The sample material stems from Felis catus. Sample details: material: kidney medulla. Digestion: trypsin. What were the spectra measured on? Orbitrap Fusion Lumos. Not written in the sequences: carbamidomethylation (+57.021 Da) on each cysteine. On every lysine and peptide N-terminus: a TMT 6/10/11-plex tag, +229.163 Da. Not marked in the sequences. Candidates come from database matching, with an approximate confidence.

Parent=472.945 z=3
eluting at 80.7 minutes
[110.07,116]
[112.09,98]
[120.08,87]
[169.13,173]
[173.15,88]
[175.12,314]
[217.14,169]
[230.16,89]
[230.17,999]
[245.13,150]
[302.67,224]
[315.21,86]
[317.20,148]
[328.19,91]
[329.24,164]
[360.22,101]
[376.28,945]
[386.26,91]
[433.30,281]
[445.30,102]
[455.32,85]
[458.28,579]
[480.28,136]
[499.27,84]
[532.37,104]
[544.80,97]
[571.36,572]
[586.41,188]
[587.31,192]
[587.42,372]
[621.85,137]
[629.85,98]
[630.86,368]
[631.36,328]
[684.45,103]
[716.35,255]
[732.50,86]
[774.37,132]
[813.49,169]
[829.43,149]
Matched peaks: 175.12 is y1+ +R, 302.67 is y4++ +CIR, 480.28 is y7++ +LLE, 544.80 is y8++ +E, 329.24 is b1+ +V, 458.28 is b2+ +E, 571.36 is b3+ +L, 684.45 is b4+ +L, 813.49 is b5+ +E, 621.85 is b8++ +CIR, 587.31 is y4-NH3+, 716.35 is y5-NH3+, 829.43 is y6-NH3+, 112.09 is immonium R-NH3, 230.17 is cleaved tag
Peptide: VELLECIRR
Estimated confidence: 99%
Modifications: only the fixed ones; Calculated monoisotopic mass: 1415.8122 Da; Bonds covered: 6 of 8; Protein: Branched-chain-amino-acid aminotransferase (BCAT2, A0ABI8AA92); Observed mass: 1415.813 Da; Order not shown by the fragments: C6-R8